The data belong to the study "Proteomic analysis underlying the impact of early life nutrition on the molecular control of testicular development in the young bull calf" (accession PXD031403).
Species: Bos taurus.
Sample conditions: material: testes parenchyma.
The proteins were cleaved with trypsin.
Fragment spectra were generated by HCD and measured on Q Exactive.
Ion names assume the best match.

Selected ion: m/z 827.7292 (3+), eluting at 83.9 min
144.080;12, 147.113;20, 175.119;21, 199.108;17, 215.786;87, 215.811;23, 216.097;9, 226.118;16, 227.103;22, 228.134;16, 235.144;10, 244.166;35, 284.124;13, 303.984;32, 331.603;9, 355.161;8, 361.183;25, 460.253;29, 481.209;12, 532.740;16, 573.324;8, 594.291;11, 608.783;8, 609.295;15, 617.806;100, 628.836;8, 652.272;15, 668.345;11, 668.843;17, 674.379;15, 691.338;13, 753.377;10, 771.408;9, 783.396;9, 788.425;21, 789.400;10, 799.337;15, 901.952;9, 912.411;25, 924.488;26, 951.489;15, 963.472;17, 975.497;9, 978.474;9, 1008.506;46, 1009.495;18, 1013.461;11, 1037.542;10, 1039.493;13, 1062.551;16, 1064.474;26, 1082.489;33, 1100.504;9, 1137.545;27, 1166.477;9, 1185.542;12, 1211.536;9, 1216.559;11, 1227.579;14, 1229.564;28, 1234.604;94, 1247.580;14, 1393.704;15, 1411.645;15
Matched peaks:
175.119: y1
199.108: internal-PE-CO
216.097: internal-NT
227.103: internal-PE
284.124: internal-PEG
361.183: y3
460.253: y4
609.295: y11-NH3(2+)
617.806: y11(2+)
652.272: b6
674.379: y6
691.338: y12(2+)
771.408: y7-NH3
788.425: y7
799.337: b7
912.411: b8
951.489: y8
1008.506: y9
1013.461: b9
1039.493: y18-H2O(2+)
1082.489: b10-H2O
1100.504: b10
1137.545: y10
1229.564: b11-H2O
1234.604: y11
1247.580: b11
Best match: EANAHEFITSFPEGYNTIVGER
Est. probability: 99%
Monoisotopic mass: 2480.1608 Da
Matched intensity: 52%
Bond coverage: 14 of 21
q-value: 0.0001
Source protein: Mitochondrial potassium channel ATP-binding subunit (ABCB8, G3MYQ9)
Residues: 682-703
Measured neutral mass: 2480.166 Da
Order not shown by the fragments: E1-E6, T17-I18, G20-E21